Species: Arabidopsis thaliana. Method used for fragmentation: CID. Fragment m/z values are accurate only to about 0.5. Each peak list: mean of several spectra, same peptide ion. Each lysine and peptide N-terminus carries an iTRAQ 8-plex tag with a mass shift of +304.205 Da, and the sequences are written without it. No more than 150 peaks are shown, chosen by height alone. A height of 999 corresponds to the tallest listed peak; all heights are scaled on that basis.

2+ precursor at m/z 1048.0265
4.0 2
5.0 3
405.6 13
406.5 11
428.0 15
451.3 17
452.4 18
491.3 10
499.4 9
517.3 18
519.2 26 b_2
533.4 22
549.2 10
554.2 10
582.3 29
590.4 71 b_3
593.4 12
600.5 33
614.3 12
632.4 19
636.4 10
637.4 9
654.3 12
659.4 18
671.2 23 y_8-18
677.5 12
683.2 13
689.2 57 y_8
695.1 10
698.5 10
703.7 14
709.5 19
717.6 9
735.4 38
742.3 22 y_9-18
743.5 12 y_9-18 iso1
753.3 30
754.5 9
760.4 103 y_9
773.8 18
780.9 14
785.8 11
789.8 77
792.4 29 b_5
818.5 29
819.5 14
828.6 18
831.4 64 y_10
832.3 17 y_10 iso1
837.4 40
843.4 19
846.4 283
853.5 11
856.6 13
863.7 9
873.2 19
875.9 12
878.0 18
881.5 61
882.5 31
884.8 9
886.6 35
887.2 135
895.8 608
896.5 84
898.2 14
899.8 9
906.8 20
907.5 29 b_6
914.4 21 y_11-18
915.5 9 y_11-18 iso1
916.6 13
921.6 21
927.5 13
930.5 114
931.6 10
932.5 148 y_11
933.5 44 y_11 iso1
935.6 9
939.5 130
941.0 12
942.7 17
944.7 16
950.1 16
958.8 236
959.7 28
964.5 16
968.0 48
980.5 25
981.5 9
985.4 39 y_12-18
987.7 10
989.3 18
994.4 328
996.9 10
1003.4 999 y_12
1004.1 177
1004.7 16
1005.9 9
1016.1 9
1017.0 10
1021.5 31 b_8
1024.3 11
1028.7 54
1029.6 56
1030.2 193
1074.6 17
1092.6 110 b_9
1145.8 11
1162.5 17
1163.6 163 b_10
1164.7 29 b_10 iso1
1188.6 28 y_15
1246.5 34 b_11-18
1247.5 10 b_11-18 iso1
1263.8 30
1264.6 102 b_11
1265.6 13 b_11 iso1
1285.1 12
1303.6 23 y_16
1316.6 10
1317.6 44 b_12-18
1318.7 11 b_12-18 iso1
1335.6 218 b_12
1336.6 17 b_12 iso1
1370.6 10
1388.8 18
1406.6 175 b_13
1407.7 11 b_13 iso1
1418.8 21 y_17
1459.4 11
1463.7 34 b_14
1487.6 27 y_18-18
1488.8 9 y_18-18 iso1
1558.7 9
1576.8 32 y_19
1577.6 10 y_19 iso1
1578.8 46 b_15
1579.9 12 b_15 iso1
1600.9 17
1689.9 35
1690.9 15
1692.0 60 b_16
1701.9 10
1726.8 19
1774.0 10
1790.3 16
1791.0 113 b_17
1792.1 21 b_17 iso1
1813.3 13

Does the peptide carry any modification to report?
Negative.

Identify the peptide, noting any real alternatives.
TLASDDGGAATAAGDLVSGAA - 0.99

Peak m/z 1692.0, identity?
The m/z 1692.0 peak is b_16, meaning the first 16 residues (TLASDDGGAATAAGDL), charge 1+.

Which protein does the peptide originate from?
Large ribosomal subunit protein cL38 (PSRP6, Q9FKP0), residues 86 to 106.

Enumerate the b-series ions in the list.
b2, b3, b5, b6, b8, b9, b10, b11, b12, b13, b14, b15, b16 and b17.

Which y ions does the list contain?
y8, y9, y10, y11, y12, y15, y16, y17 and y19.